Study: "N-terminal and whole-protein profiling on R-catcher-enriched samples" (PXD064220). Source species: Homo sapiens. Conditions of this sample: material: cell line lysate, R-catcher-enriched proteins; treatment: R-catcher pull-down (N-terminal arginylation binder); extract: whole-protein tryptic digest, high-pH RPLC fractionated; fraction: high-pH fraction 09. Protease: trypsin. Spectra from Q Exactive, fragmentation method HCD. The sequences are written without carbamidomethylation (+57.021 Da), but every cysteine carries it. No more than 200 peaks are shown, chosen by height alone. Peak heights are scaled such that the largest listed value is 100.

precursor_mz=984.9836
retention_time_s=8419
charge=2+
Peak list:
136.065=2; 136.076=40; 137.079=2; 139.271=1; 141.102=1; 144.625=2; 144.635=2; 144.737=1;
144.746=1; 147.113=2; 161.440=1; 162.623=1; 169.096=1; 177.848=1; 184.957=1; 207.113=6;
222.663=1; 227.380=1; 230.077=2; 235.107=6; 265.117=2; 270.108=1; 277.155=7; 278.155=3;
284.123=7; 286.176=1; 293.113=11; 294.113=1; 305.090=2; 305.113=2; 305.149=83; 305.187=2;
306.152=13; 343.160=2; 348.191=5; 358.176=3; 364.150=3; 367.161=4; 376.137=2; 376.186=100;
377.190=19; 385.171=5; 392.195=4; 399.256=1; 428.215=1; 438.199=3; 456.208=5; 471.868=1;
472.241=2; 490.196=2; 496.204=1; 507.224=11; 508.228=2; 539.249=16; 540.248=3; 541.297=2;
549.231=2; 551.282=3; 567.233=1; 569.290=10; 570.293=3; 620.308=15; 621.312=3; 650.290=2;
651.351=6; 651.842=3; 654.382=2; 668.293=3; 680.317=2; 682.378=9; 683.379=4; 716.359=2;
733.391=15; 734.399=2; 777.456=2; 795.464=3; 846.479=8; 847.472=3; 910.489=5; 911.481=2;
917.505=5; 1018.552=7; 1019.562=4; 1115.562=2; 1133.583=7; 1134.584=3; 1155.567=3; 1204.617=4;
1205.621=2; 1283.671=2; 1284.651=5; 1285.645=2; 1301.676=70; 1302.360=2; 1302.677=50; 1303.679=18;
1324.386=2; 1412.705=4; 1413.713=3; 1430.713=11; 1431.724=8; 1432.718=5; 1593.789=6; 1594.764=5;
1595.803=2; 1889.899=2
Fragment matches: 147.113 y1 +K; 278.155 y2 +M; 392.195 y3 +N; 507.224 y4 +D; 620.308 y5 +L; 733.391 y6 +L; 846.479 y7 +L; 917.505 y8 +A; 1018.552 y9 +T; 1133.583 y10 +D; 1204.617 y11 +A; 1301.676 y12 +P; 651.351 y12++; 1430.713 y13 +E; 1593.789 y14 +Y; 305.149 b2 +[Formyl]-LY; 376.186 b3 +A; 539.249 b4 +Y; 668.293 b5 +E; 490.196 y4-NH3; 716.359 y6-NH3; 1115.562 y10-H2O; 1283.671 y12-H2O; 1284.651 y12-NH3; 1412.705 y13-H2O; 358.176 b3-H2O; 650.290 b5-H2O; 277.155 a2; 348.191 a3; 141.102 internal PA-CO; 169.096 internal PA; 207.113 internal YA-CO; 230.077 internal DN; 235.107 internal YA; 265.117 internal YE-CO; 284.123 internal PAD; 286.176 internal TAL; 293.113 internal YE; 343.160 internal LDN; 364.150 internal AYE; 385.171 internal PADT; 456.208 internal PADTA; 569.290 internal PADTAL; 136.076 imm(Y); 137.079 imm(Y) iso1; 306.152 b2 iso1; 377.190 b3 iso1; 508.228 y4 iso1; 540.248 b4 iso1; 570.293 internal PADTAL iso1; 621.312 y5 iso1; 734.399 y6 iso1; 1019.562 y9 iso1; 1134.584 y10 iso1; 1205.621 y11 iso1; 1285.645 y12-NH3 iso1; 1302.677 y12 iso1; 1303.679 y12 iso2; 1413.713 y13-H2O iso1; 1431.724 y13 iso1; 1432.718 y13 iso2
Possible sequences:
#1 [Formyl]-LYAYEPADTALLLDNMK | very likely
Monoisotopic mass: 1967.9550 Da
Error: -1.2 ppm
Intensity explained: 87%
Bonds covered: 15 of 16
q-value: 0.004
Precursor neutral mass: 1967.953 Da
Order not fixed by the main ion series: L1-Y2